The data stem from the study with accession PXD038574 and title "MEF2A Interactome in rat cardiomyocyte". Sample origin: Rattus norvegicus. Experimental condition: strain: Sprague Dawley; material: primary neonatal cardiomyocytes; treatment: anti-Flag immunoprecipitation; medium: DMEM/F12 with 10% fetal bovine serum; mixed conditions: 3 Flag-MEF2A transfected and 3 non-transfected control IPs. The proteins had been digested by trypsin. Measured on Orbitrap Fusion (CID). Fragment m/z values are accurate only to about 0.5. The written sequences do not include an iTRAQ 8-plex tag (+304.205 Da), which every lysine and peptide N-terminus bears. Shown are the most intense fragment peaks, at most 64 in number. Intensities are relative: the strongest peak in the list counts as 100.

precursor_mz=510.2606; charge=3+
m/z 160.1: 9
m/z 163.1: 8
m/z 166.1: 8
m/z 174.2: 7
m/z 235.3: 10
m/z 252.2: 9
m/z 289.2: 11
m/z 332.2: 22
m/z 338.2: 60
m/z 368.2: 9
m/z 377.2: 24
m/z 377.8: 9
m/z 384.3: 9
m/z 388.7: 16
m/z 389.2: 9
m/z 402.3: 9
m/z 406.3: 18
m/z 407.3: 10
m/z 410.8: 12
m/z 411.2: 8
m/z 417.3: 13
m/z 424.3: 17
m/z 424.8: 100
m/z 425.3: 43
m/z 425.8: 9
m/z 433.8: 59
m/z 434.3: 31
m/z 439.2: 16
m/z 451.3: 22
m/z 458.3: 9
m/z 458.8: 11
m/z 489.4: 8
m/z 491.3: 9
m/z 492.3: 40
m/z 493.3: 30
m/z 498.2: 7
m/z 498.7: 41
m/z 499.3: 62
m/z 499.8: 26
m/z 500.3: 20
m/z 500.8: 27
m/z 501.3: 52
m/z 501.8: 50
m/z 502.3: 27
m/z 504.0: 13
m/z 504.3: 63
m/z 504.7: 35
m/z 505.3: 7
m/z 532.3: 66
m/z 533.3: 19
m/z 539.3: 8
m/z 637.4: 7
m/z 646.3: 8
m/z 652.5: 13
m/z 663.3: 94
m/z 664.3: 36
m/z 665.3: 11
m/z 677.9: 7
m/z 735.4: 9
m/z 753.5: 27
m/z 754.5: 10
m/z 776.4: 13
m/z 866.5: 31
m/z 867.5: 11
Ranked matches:
- EAFTIMDQNR (prob. 99%)
Calculated mass: 1527.7658 Da
Intensity explained: 51%
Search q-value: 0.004
Measured neutral mass: 1527.760 Da
Order not shown by the fragments: none
What each peak is: 289.2 y2, 332.2 y5^2+, 388.7 y6^2+, 406.3 a1, 417.3 y3, 424.8 b5-18^2+, 433.8 b5^2+, 434.3 b1, 439.2 y7^2+, 499.3 b6^2+, 504.3 precursor-18^3+, 505.3 b2, 532.3 y4, 533.3 y4 isotope, 646.3 y5-17, 652.5 b3, 663.3 y5, 664.3 y5 isotope, 677.9 b9^2+, 735.4 b4-18, 753.5 b4, 754.5 b4 isotope, 776.4 y6, 866.5 b5, 867.5 b5 isotope